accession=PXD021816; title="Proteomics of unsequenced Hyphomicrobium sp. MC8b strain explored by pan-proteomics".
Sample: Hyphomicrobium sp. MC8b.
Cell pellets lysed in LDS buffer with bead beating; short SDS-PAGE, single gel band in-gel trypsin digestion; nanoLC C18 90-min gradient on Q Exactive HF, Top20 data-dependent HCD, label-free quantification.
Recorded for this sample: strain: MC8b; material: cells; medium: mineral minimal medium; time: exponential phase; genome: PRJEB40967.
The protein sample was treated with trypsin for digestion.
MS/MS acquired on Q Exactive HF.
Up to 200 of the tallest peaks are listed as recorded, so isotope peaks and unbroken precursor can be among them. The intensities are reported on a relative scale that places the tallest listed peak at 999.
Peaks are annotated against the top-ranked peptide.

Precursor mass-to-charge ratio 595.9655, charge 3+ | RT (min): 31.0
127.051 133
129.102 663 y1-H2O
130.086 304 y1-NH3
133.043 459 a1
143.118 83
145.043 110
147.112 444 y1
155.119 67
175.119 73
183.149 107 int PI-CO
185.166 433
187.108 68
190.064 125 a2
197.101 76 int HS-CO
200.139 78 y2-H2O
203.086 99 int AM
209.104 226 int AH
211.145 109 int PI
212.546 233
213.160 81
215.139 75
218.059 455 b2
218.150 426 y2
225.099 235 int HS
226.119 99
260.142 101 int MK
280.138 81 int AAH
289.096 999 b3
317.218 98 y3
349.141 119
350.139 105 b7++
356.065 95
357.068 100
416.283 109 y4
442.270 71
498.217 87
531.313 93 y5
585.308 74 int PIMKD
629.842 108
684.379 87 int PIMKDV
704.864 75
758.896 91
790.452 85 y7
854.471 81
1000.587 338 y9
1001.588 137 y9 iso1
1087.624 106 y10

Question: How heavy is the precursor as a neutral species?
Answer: 1784.875 Da = 3 × (m/z − 1.00728).

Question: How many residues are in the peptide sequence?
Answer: 17 residues.

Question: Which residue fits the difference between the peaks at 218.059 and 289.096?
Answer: gap=71.037; residue=alanine (A); residue mass=71.037

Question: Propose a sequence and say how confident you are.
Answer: C[Carbamidomethyl]GAMAAHSPIMKDVVAK [0.99]

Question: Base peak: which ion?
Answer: The signal at m/z 289.096 corresponds to b3, namely the first 3 residues (CGA), charge 1+.

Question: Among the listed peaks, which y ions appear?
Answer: y1, y2, y3, y4, y5, y7, y9 and y10.

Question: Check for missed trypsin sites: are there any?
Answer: Missed sites: 1, after K12.